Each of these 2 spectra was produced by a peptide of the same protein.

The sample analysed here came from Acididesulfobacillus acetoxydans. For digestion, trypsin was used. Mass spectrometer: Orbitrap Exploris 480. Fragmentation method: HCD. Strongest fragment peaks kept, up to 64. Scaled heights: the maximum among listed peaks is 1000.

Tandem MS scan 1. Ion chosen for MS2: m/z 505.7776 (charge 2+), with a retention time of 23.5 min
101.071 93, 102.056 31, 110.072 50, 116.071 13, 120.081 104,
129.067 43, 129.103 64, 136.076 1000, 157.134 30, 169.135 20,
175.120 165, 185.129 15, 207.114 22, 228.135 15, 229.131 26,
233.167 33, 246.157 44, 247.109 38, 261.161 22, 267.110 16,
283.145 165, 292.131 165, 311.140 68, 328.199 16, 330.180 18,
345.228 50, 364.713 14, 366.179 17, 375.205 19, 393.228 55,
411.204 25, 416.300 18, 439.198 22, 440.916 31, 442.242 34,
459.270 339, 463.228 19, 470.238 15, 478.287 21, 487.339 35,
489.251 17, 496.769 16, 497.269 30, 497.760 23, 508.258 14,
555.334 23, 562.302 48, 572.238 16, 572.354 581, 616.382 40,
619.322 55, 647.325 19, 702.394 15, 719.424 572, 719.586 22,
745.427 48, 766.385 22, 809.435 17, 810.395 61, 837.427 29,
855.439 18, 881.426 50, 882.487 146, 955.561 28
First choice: GAYFINVAR, probability 99%
Identified fragments: 101.071 a2; 120.081 immonium F; 129.067 b2; 136.076 immonium Y; 175.120 y1; 228.135 int. IN; 229.131 y2-NH3; 233.167 int. FI-CO; 246.157 y2; 261.161 int. FI; 283.145 int. YF-CO; 292.131 b3; 311.140 int. YF; 328.199 y3-NH3; 345.228 y3; 375.205 int. FIN; 411.204 a4; 439.198 b4; 442.242 y4-NH3; 459.270 y4; 496.769 precursor-H2O++; 497.269 precursor-NH3++; 572.354 y5; 702.394 y6-NH3; 719.424 y6; 882.487 y7

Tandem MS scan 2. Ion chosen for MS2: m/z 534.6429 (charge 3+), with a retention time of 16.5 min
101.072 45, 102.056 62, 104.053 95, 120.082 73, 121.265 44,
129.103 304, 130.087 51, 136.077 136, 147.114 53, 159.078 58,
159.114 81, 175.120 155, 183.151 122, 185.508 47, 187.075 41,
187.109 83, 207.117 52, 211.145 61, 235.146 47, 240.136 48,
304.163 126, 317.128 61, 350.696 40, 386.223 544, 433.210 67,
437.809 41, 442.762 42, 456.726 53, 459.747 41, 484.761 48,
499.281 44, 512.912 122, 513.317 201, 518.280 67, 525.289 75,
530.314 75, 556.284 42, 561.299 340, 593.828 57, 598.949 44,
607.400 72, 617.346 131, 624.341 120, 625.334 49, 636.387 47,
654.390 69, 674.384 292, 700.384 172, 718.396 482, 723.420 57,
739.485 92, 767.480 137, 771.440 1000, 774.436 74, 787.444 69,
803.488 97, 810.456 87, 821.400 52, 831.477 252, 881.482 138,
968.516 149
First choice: M(ox)RILSTLPIKEER, probability 99%
Identified fragments: 102.056 immonium E; 104.053 immonium M; 175.120 y1; 183.151 int. LP-CO; 211.145 int. LP; 304.163 y2; 350.696 b6-H2O++; 386.223 y6++; 433.210 y3; 442.762 y7++; 530.314 b4; 561.299 y4; 617.346 b5; 674.384 y5; 700.384 b6-H2O; 718.396 b6; 767.480 b7-CH4SO; 771.440 y6; 803.488 a7; 831.477 b7

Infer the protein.
D-isomer specific 2-hydroxyacid dehydrogenase, NAD-binding domain conserved site (DEACI_1960, A0A8S0W476).

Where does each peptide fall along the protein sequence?
MRILSTLPIKEER (1-13), GAYFINVAR (217-225).

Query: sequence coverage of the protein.
The covered part amounts to 22 of 312 residues (7%).